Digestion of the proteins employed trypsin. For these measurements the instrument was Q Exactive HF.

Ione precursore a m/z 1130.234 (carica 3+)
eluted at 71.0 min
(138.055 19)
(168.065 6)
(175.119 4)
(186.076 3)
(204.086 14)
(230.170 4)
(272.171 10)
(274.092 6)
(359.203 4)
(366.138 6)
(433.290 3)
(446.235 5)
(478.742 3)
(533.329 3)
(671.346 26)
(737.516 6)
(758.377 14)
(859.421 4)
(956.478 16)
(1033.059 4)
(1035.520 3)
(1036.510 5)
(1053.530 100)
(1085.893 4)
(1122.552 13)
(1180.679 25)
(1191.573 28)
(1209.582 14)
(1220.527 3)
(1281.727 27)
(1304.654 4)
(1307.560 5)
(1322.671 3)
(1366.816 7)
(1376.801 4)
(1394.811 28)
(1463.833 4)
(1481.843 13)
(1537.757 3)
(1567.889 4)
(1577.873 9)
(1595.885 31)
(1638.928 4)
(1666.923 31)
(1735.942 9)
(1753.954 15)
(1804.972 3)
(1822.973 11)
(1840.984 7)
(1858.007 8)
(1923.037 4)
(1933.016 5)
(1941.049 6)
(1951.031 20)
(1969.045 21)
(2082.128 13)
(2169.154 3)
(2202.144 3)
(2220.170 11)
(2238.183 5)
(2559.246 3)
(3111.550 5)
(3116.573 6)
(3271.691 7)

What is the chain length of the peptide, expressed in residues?
26 amino acid residues.

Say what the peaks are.
* 175.119 = y(1)
* 272.171 = y(2)
* 359.203 = y(3)
* 433.290 = b(2)²⁺
* 446.235 = y(4)
* 478.742 = y(9)²⁺
* 533.329 = b(4)²⁺
* 671.346 = y(6)
* 737.516 = b(1)
* 758.377 = y(7)
* 859.421 = y(8)
* 956.478 = y(9)
* 1033.059 = b(14)-NH3²⁺
* 1035.520 = y(10)-H2O
* 1036.510 = y(10)-NH3
* 1053.530 = y(10)
* 1122.552 = y(11)-H3PO4
* 1180.679 = b(5)
* 1209.582 = y(12)-H3PO4
* 1220.527 = y(11)
* 1281.727 = b(6)
* 1307.560 = y(12)
* 1322.671 = y(13)-H3PO4
* 1366.816 = a(7)
* 1376.801 = b(7)-H2O
* 1394.811 = b(7)
* 1463.833 = b(8)-H2O
* 1481.843 = b(8)
* 1537.757 = y(15)-H3PO4
* 1567.889 = a(9)
* 1577.873 = b(9)-H2O
* 1595.885 = b(9)
* 1638.928 = a(10)
* 1666.923 = b(10)
* 1735.942 = b(11)-H2O
* 1753.954 = b(11)
* 1822.973 = b(12)-H2O
* 1840.984 = b(12)
* 1941.049 = a(13)
* 1951.031 = b(13)-H2O
* 1969.045 = b(13)
* 2082.128 = b(14)
* 2169.154 = b(15)
* 2238.183 = b(16)-H3PO4
* 3116.573 = b(25)-H3PO4

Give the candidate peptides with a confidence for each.
- [TMTpro]-K[TMTpro]QAEDTISNASSQLSS[Phospho]PPTSPQSSPR (99%)

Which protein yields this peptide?
Rap guanine nucleotide exchange factor 2 (Rapgef2, F1M386), residues 1100 to 1125.

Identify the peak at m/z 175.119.
You are looking at y(1) at m/z 175.119, which corresponds to the last residue (R), charge 1+.

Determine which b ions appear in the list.
b1, b2, b4, b5, b6, b7, b8, b9, b10, b11, b12, b13, b14 and b15.

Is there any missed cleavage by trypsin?
The missed-cleavage count is 1, with no cut after K1.